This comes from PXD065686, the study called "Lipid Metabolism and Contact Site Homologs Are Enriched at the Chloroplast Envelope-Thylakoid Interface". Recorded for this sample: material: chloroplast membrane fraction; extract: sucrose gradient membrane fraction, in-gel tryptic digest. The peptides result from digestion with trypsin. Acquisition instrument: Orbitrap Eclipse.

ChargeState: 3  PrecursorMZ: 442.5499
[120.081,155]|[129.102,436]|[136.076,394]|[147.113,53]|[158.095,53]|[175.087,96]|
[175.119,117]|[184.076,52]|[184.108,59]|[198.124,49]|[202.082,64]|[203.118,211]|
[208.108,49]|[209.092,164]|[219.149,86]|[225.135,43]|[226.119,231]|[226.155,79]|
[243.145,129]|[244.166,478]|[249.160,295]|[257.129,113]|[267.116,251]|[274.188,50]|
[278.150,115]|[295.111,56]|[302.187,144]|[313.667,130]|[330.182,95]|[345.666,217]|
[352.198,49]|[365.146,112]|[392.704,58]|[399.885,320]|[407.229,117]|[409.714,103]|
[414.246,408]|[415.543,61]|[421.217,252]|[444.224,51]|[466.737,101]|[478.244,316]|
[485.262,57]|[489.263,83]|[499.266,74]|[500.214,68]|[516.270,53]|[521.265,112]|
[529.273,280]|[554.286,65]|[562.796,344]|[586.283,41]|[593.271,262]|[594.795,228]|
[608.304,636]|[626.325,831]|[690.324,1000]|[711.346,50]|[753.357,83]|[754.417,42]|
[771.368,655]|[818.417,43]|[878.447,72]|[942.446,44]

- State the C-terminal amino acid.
  R (arginine).

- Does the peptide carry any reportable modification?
  Yes. Present: oxidation on M1 and oxidation on M9.

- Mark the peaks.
  y1 at 175.119, y2 at 274.188, y4 at 478.244, y5 at 593.271, y6 at 690.324, y6++ at 345.666, y7 at 818.417, y7++ at 409.714, y8++ at 466.737, y9++ at 516.270, b2 at 295.111, y1-NH3 at 158.095, y4-CH4SO at 414.246, y5-CH4SO at 529.273, y6-CH4SO at 626.325, y6-CH4SO++ at 313.667, y7-CH4SO at 754.417, b3-CH4SO at 330.182, b4-CH4SO at 444.224, a2 at 267.116, precursor-CH4SO+++ at 421.217, immonium F at 120.081

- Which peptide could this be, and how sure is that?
  M[+15.9949]FVNKPDGM[+15.9949]VR (prob. 0.99)